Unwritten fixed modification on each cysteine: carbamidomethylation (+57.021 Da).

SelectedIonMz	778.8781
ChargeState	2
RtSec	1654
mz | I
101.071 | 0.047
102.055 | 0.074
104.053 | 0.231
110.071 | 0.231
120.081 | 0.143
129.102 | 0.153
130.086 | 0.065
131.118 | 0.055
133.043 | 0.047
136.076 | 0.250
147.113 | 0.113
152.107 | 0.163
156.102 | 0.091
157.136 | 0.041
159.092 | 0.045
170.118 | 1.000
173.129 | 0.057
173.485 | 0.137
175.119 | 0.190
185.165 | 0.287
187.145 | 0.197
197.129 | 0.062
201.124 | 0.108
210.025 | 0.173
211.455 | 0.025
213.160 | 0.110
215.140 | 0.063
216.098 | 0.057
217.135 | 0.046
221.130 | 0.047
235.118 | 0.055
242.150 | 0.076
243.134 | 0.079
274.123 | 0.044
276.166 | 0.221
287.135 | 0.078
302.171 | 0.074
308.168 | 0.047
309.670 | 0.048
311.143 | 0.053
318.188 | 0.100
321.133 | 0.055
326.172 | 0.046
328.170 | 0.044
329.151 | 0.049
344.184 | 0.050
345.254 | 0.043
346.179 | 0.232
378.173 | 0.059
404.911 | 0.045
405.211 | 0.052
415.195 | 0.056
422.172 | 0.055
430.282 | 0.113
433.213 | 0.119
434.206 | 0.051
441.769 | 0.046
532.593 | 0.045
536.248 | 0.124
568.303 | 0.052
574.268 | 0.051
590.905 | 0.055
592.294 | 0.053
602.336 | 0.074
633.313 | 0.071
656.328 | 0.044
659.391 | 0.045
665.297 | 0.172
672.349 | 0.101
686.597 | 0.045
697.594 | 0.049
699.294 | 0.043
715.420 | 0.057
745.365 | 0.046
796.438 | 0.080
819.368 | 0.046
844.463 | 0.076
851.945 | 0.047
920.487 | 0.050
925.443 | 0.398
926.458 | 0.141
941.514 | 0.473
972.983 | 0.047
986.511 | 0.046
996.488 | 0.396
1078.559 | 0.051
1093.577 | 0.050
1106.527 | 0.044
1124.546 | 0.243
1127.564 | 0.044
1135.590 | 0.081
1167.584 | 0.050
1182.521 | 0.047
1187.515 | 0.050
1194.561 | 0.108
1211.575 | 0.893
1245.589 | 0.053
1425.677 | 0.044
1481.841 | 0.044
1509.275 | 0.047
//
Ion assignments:
175.12 → y1
276.17 → y2
405.21 → y3
536.25 → y4
665.30 → y5
925.44 → y7
996.49 → y8
1124.55 → y9
1211.58 → y10
346.18 → b2
433.21 → b3
1106.53 → y9-H2O
1194.56 → y10-NH3
328.17 → b2-H2O
329.15 → b2-NH3
415.20 → b3-H2O
318.19 → a2
287.14 → internal SQA
434.21 → internal SQAF
101.07 → imm(Q)
102.06 → imm(E)
104.05 → imm(M)
120.08 → imm(F)
ID: MK[hydroxyisobutyryl]SQAFIEMETR
ID confidence: 0.90
Theoretical neutral mass: 1555.7374 Da; Share of listed intensity explained: 37%; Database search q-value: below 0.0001; Precursor neutral mass: 1555.742 Da; Order taken from the database: M1-K2, F6-I7

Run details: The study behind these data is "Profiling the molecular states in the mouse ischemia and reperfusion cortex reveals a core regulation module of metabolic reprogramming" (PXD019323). Sampled organism(s): Mus musculus. The peptides result from digestion with trypsin. Spectra were recorded on Q Exactive Plus using HCD fragmentation.